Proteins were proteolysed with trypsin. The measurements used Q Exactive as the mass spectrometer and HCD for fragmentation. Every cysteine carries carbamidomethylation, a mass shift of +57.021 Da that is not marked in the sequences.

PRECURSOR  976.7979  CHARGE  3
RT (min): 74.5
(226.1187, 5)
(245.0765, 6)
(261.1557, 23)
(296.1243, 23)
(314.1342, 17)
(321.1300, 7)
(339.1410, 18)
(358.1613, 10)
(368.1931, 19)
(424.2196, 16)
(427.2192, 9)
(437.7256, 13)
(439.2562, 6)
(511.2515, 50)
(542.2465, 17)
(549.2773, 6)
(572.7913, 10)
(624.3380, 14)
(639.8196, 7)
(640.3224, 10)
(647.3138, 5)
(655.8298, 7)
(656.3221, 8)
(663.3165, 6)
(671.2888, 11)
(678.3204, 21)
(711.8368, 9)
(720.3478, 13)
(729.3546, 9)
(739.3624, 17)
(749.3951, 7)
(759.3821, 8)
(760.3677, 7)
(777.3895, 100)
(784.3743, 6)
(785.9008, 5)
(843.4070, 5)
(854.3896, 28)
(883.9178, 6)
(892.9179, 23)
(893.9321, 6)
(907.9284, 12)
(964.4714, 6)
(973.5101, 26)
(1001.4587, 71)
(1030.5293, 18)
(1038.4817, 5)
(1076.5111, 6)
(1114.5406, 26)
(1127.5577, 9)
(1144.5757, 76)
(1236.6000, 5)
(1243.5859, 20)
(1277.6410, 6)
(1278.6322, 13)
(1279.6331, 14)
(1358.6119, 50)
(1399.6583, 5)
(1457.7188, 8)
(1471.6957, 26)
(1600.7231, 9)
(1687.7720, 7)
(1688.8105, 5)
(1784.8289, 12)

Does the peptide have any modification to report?
None.

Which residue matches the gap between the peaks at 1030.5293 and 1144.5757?
A difference of 114.0464 is observed; it matches asparagine (N), residue mass 114.0429.

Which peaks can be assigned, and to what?
261.1557: y_2, 424.2196: y_3, 511.2515: y_4, 624.3380: y_5, 739.3624: y_6, 854.3896: y_7, 1001.4587: y_8, 1114.5406: y_9, 1243.5859: y_10, 1358.6119: y_11, 1471.6957: y_12, 1687.7720: y_14, 1784.8289: y_15, 892.9179: y_15^2, 1076.5111: y_19^2, 339.1410: b_3, 549.2773: b_5, 678.3204: b_6, 777.3895: b_7, 437.7256: b_8^2, 973.5101: b_9, 1030.5293: b_10, 1144.5757: b_11, 572.7913: b_11^2, 729.3546: b_14^2, 785.9008: b_15^2, 843.4070: b_16^2, 907.9284: b_17^2, 964.4714: b_18^2, 883.9178: y_15-H2O^2, 321.1300: b_3-H2O, 759.3821: b_7-H2O, 760.3677: b_7-NH3, 1127.5577: b_11-NH3, 655.8298: b_13-H2O^2, 656.3221: b_13-NH3^2, 720.3478: b_14-H2O^2, 749.3951: a_7, 245.0765: int. DE, 296.1243: int. PSE-H2O, 314.1342: int. PSE, 358.1613: int. EID, 368.1931: int. PVGN, 427.2192: int. PSEI, 439.2562: int. PIEV, 542.2465: int. PSEID, 671.2888: int. PSEIDE

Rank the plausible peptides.
NSHPIEVPVGNPSEIDEIFDDISYNK, firm, 99%

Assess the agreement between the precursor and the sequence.
theoretical_mz=976.8014; error=-3.6 ppm.